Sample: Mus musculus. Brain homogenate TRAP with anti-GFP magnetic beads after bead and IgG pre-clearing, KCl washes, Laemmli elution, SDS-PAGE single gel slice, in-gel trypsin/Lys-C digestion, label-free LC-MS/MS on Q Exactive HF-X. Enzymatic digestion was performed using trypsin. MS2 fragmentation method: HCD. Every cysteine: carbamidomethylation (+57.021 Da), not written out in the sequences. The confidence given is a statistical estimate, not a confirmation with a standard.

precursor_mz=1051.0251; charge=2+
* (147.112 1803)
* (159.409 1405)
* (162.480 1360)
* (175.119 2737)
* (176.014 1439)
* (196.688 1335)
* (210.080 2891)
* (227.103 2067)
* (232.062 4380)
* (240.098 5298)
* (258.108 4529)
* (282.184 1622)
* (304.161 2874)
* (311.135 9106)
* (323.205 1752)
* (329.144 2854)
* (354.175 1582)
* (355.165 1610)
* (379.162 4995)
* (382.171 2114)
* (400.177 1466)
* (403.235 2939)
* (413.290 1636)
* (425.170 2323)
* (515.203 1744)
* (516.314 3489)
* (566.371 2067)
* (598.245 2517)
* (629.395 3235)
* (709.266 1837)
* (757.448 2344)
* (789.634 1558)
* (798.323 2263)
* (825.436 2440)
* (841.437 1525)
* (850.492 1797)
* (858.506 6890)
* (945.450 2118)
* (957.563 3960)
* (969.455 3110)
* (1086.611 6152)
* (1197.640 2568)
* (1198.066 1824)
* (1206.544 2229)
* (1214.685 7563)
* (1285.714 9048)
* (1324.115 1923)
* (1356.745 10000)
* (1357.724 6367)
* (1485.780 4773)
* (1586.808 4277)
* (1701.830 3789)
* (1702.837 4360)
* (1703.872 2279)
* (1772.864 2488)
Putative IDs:
1. EQAADTEAAQEVTQLLVER (confidence 99%)
Modified residues: none
Elemental formula: C87H145N25O35
Theoretical neutral mass: 2100.0335 Da
Mass error: +1.0 ppm
Explained intensity: 59%
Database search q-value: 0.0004
Source protein: AP-3 complex subunit delta-1 (Ap3d1, O54774)
Position in protein: 538-556
Species: Mus musculus
Residues the ladder does not order: E1-Q2
Fragment matches: y12 = 1356.745, b3-H2O = 311.135, y11 = 1285.714, y10 = 1214.685, y7 = 858.506, y9 = 1086.611, b2-H2O = 240.098, y13 = 1485.780, b2 = 258.108, y14 = 1586.808, y8 = 957.563, y4 = 516.314, y5 = 629.395, y3 = 403.235, y2 = 304.161, b3 = 329.144, y1 = 175.119, y10-NH3 = 1197.640, b6-H2O = 598.245, y6 = 757.448, b8-H2O = 798.323, b4-H2O = 382.171, b5 = 515.203, b4 = 400.177